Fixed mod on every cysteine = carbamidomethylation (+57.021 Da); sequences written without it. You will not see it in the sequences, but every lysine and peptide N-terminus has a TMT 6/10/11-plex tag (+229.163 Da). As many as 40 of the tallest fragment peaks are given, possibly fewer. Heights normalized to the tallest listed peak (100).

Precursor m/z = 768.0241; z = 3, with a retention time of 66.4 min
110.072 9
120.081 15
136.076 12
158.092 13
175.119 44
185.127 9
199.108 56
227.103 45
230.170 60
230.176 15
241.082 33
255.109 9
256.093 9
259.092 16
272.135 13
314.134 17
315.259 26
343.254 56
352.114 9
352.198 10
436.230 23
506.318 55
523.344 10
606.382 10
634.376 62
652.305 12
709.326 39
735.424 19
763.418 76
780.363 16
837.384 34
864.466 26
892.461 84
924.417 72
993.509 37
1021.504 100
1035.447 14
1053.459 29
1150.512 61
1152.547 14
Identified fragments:
b6: 1021.504
b5: 892.461
b4: 763.418
y9: 924.417
b3: 634.376
y11: 1150.512
tag ion: 230.170
b1: 343.254
PE-CO internal: 199.108
b2: 506.318
PE internal: 227.103
y1: 175.119
y6: 709.326
a6: 993.509
y8: 837.384
EE-H2O internal: 241.082
y10: 1053.459
a1: 315.259
a5: 864.466
y3: 436.230
a4: 735.424
PES internal: 314.134
y7: 780.363
EE internal: 259.092
imm(F): 120.081
b7: 1152.547
y10-H2O: 1035.447
y2-NH3: 272.135
y1-NH3: 158.092
y5: 652.305
imm(Y): 136.076
a3: 606.382
Candidate: IYQEEEMPESGAGSEFNR
Match confidence: 99%
Modifications: only the fixed ones
Chemical formula: C95[13C]4H149N24[15N]O36S
Theoretical neutral mass: 2301.0422 Da
Error: +3.6 ppm
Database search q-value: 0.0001
From protein: General transcription factor IIF subunit 1 (GTF2F1, P35269)
Organism: Homo sapiens
Precursor neutral mass: 2301.050 Da

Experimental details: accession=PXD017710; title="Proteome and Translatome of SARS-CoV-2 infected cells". Sampled organism(s): Homo sapiens. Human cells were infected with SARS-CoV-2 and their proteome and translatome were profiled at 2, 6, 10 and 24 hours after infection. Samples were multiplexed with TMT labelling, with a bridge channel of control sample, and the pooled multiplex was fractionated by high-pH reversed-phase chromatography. Conditions of this sample: run type: fraction series; material: cells; fraction: 1. Protease for the digest: trypsin. Peptides were fragmented with HCD and the spectra were recorded on Q Exactive HF.